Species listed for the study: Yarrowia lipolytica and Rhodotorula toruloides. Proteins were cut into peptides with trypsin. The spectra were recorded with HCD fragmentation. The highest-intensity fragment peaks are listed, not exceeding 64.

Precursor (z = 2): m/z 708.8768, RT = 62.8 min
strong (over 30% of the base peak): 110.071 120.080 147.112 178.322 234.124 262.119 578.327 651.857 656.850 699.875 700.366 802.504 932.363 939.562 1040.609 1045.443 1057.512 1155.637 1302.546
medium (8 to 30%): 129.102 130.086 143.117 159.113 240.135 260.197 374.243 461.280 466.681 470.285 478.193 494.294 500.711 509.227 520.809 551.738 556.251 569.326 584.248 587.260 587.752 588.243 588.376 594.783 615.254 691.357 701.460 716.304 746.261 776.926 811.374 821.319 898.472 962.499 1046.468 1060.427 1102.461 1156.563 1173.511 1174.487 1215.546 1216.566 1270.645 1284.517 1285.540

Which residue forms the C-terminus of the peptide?
Lysine, written K.

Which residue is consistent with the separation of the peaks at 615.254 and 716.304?
The spacing of 101.050 matches threonine (T), whose residue mass is 101.048.

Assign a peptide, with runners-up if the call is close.
#1 NFDTHTITLGGLK 0.99

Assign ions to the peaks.
m/z 699.875: parent-H2O^2+
m/z 700.366: parent-NH3^2+
m/z 1155.637: y11
m/z 802.504: y8
m/z 939.562: y9
m/z 234.124: a2
m/z 110.071: imm(H)
m/z 578.327: y11^2+
m/z 1040.609: y10
m/z 262.119: b2
m/z 120.080: imm(F)
m/z 651.857: y12^2+
m/z 147.112: y1
m/z 588.376: y6
m/z 129.102: y1-H2O
m/z 701.460: y7
m/z 520.809: y10^2+
m/z 587.260: a5
m/z 260.197: y2
m/z 716.304: b6
m/z 374.243: y4
m/z 470.285: y9^2+
m/z 569.326: y11-H2O^2+
m/z 615.254: b5
m/z 130.086: y1-NH3
m/z 461.280: y9-H2O^2+
m/z 1270.645: b12
m/z 478.193: b4
m/z 811.374: b7-H2O